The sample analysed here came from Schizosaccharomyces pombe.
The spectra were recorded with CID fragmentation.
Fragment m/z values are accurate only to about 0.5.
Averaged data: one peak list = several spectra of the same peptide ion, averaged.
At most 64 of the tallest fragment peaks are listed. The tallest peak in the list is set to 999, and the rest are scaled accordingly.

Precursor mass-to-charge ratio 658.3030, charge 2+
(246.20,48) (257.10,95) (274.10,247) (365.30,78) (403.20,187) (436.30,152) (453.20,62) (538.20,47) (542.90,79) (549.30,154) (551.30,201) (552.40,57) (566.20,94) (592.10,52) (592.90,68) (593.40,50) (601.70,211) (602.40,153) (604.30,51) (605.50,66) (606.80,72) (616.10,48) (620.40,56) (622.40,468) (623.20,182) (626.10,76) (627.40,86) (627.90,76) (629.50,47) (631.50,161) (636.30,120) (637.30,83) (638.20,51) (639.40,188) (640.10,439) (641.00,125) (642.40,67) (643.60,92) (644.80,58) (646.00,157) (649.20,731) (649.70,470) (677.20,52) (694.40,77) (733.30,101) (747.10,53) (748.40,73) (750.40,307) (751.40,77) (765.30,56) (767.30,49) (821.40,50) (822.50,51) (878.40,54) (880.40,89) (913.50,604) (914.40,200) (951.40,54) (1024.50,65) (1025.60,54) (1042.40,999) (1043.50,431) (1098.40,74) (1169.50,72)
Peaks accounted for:
* 246.20 = a2
* 257.10 = b2-NH3
* 274.10 = b2
* 365.30 = y3
* 403.20 = b3
* 436.30 = y4
* 538.20 = a4
* 551.30 = y5
* 552.40 = y5 M+1
* 566.20 = b4
* 601.70 = y10 2+
* 604.30 = y6-H2O
* 622.40 = y6
* 649.20 = parent-H2O 2+
* 677.20 = b5-NH3
* 694.40 = b5
* 733.30 = y7-NH3
* 748.40 = b6-NH3
* 750.40 = y7
* 751.40 = y7 M+1
* 765.30 = b6
* 880.40 = b7
* 913.50 = y8
* 914.40 = y8 M+1
* 951.40 = b8
* 1024.50 = y9-H2O
* 1025.60 = y9-H2O M+1
* 1042.40 = y9
* 1043.50 = y9 M+1
* 1098.40 = b9
* 1169.50 = b10
Peptide: LC(cam)EYQADAFAK
Assignment confidence: very strong, 99%
Cleavages seen: 10 of 10
From protein: Probable CAAX prenyl protease 1 (SPAC3H1.05, Q10071)
Location: 409-419
Protein's organism: Schizosaccharomyces pombe
Residues whose order the peaks leave open: none